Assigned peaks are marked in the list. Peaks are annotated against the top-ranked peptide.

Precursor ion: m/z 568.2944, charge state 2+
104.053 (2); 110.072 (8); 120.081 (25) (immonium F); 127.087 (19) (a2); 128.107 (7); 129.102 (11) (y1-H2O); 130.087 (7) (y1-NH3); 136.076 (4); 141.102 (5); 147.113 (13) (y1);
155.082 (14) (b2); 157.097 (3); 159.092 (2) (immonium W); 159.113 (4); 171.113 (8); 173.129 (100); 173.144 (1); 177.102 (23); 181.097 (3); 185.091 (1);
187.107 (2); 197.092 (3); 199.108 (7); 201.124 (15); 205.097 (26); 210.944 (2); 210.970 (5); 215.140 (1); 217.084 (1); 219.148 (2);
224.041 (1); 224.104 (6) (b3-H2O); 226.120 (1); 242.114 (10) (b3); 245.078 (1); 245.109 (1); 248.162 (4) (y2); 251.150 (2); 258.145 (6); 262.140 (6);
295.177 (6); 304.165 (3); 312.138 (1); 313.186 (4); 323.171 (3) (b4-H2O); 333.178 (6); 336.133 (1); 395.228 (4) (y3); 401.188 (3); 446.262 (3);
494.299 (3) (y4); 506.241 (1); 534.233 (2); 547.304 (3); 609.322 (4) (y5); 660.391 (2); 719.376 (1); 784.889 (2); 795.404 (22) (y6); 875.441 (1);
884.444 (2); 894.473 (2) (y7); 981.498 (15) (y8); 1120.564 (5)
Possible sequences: {"GPSVWDVFTK": "99%"}
Modifications: none
Chemical formula: C54H78N12O15
Calculated monoisotopic mass: 1134.5710 Da
Precursor error: +2.9 ppm
Share of listed intensity explained: 36%
Backbone bonds with an ion: 8 of 9

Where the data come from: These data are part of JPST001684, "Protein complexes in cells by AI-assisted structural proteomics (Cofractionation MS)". The sample is from Bacillus subtilis subsp. subtilis str. 168. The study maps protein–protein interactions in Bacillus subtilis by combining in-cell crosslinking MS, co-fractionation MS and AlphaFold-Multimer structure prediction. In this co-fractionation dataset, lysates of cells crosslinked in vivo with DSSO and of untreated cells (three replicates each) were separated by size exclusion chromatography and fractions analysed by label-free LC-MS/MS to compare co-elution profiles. Sample details: strain: 168. The digesting enzyme was trypsin. MS instrument: Q Exactive.